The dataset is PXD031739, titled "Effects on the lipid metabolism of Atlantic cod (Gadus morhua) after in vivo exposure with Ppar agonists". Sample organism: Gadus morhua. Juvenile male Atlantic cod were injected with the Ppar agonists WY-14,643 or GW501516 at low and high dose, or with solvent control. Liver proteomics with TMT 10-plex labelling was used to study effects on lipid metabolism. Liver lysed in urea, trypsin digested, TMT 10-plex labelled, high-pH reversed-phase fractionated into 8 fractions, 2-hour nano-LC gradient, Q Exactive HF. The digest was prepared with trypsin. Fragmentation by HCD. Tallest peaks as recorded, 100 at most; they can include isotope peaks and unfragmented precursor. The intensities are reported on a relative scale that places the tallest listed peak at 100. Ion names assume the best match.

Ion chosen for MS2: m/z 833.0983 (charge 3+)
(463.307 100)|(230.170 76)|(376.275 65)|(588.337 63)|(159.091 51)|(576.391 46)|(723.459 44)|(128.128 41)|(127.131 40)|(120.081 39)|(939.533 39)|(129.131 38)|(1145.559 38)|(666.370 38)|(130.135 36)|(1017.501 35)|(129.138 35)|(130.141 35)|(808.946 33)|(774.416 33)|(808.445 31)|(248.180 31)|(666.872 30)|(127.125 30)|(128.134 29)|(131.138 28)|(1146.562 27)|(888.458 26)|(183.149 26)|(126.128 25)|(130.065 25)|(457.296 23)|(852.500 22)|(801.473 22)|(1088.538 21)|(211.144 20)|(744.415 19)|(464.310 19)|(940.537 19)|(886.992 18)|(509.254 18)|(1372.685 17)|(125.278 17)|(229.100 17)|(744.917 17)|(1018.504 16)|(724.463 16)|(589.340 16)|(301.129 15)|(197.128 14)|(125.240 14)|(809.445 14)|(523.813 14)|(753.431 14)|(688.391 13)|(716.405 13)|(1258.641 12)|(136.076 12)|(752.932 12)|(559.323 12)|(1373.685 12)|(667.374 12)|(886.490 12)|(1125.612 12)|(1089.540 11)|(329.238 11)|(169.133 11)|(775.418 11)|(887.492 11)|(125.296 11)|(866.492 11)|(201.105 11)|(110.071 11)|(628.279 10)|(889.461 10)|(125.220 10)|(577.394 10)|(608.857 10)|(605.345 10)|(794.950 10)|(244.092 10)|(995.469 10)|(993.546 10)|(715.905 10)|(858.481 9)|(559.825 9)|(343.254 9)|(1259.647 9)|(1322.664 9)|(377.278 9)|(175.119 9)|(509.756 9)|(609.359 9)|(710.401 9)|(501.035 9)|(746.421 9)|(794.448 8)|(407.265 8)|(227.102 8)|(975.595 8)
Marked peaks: 376.275 y1, 463.307 y2, 576.391 y3, 723.459 y4, 852.500 y5, 939.533 y6, 1125.612 y7, 329.238 b1, 457.296 b3, 588.337 b4, 774.416 b5, 888.458 b6, 1017.501 b7, 1088.538 b8, 1145.559 b9, 1258.641 b10, 1372.685 b11, 746.421 a5, 244.092 int. NE, 301.129 int. WN, 120.081 imm. F, 159.091 imm. W, 230.170 intact tag, 126.128 reporter, 127.125 reporter, 127.131 reporter, 128.128 reporter, 128.134 reporter, 129.131 reporter, 129.138 reporter, 130.135 reporter, 130.141 reporter, 131.138 reporter, 377.278 y1 13C, 464.310 y2 13C, 577.394 y3 13C, 589.340 b4 13C, 724.463 y4 13C, 775.418 b5 13C, 889.461 b6 13C, 940.537 y6 13C, 1018.504 b7 13C, 1089.540 b8 13C, 1146.562 b9 13C, 1259.647 b10 13C, 1373.685 b11 13C
Candidates: {"[TMT6plex]-VGAMWNEAGLNWSEFLSK[TMT6plex]": "90%"}
Modified residues: a TMT 6/10/11-plex tag on the N-terminus and a TMT 6/10/11-plex tag on K18
Formula: C109[13C]8H175N25[15N]2O31S
Calculated monoisotopic mass: 2496.2877 Da
Backbone bonds with an ion: 16 of 17
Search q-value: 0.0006
Source protein: Eukaryotic translation initiation factor 4 gamma 1-like (eif4g1a, A0A8C5CHW4)
Protein positions: 1633-1650
Protein's organism: Gadus morhua
Precursor neutral mass: 2496.273 Da
Stretches of unproven order: G2-A3